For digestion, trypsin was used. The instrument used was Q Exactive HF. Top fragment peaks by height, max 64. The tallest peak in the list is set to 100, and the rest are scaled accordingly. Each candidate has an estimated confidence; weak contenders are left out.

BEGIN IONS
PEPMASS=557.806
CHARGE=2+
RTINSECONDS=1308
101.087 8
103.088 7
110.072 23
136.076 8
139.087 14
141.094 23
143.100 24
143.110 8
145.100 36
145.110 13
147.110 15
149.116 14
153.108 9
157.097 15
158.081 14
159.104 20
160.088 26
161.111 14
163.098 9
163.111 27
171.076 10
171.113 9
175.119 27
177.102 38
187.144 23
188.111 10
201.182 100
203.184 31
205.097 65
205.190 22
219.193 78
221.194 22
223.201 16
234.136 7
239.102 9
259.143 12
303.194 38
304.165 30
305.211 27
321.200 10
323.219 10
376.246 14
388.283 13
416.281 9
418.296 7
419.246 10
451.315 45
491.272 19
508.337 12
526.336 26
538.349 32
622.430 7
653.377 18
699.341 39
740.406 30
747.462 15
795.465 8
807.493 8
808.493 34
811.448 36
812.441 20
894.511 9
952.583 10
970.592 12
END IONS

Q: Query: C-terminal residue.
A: The residue is lysine (K).

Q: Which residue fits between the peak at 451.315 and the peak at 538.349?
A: The distance between the peaks is 87.034, which fits the residue mass of serine (S), 87.032.

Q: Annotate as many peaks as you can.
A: 451.315 (y1 +K(+304.21)) | 538.349 (y2 +S) | 653.377 (y3 +D) | 740.406 (y4 +S) | 811.448 (y5 +A) | 205.097 (b2 +GF) | 304.165 (b3 +V) | 177.102 (a2) | 305.211 (cleaved tag)

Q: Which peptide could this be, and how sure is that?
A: GFVASDSK(+304.21)
Estimated confidence: 0.99
Next best: -